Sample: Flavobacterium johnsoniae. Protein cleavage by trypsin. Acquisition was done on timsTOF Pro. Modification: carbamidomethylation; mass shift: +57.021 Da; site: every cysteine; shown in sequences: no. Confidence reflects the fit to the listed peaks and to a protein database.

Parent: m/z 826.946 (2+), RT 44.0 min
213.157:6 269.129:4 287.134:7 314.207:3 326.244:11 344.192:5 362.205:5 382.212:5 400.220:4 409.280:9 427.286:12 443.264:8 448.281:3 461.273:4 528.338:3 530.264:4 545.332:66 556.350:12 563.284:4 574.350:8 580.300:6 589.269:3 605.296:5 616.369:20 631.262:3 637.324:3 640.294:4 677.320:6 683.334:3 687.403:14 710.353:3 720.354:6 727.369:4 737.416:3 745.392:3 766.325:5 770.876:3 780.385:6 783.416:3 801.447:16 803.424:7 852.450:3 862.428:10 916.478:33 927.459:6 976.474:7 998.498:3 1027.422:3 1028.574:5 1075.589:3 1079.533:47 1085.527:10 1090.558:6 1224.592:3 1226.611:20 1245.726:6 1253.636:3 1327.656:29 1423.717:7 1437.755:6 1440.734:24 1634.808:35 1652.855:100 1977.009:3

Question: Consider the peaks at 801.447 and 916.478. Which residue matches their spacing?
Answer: Observed difference: 115.031. Matching residue: aspartate (D). Residue mass: 115.027.

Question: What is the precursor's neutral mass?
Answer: Result 1651.877 Da; calc: (m/z − 1.00728) × 2.

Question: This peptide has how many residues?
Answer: 15 residues.

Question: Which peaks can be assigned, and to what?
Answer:
  448.28 y4
  545.33 y5
  616.37 y6
  687.40 y7
  801.45 y8
  916.48 y9
  1079.53 y10
  1226.61 y11
  1327.66 y12
  1440.73 y13
  213.16 b2
  326.24 b3
  427.29 b4
  574.35 b5
  737.42 b6
  852.45 b7
  605.30 y11-NH3²⁺
  1423.72 y13-NH3
  409.28 b4-H2O
  556.35 b5-H2O
  1090.56 b10-H2O
  314.21 internal VIT
  362.21 internal ITF
  461.27 internal VITF

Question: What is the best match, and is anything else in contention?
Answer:
1. LVITFYDNAAPTSLK: 99%

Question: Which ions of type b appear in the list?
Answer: b2, b3, b4, b5, b6 and b7.

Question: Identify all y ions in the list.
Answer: y4, y5, y6, y7, y8, y9, y10, y11, y12 and y13.

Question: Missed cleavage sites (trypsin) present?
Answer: The peptide contains none.

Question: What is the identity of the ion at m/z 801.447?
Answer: m/z 801.447 is y8: the last 8 residues (NAAPTSLK), charge 1+.